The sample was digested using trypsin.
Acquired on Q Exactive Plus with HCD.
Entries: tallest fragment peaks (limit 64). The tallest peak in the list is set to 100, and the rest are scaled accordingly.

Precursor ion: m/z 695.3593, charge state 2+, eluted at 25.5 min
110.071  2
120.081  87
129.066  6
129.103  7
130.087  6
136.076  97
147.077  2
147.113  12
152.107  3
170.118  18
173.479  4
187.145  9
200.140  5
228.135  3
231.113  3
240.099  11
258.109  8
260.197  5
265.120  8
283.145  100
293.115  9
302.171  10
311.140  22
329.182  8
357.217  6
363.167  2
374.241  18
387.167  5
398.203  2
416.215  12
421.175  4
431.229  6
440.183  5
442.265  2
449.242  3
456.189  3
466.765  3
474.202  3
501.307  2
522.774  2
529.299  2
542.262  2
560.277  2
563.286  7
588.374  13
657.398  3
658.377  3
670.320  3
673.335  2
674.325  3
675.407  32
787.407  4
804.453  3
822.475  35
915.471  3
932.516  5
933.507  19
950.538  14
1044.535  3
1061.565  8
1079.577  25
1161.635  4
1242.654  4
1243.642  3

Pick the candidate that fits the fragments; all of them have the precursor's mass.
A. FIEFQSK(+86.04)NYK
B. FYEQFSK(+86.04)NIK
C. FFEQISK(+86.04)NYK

B - FYEQFSK(+86.04)NIK. Matching b and y ions: 2 for A, 10 for B and 2 for C.

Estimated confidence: 0.90
Annotation: y1 = 147.113; y2 = 260.197; y3 = 374.241; y4 = 588.374; y5 = 675.407; y6 = 822.475; y7 = 950.538; y8 = 1079.577; b2 = 311.140; b3 = 440.183; y1-H2O = 129.103; y1-NH3 = 130.087; y3-NH3 = 357.217; y5-H2O = 657.398; y5-NH3 = 658.377; y7-H2O = 932.516; y7-NH3 = 933.507; y7-H2O++ = 466.765; y8-H2O = 1061.565; a2 = 283.145; NI-CO internal = 200.140; NI internal = 228.135; EQ-H2O internal = 240.099; EQ internal = 258.109; YE-CO internal = 265.120; YE internal = 293.115; SK(+86.04) internal = 302.171; K(+86.04)N internal = 329.182; QFS internal = 363.167; SK(+86.04)N-H2O internal = 398.203; SK(+86.04)N internal = 416.215; YEQ internal = 421.175; FSK(+86.04)-H2O internal = 431.229; K(+86.04)NI internal = 442.265; FSK(+86.04) internal = 449.242; SK(+86.04)NI internal = 529.299; FSK(+86.04)N internal = 563.286; F immonium = 120.081; Y immonium = 136.076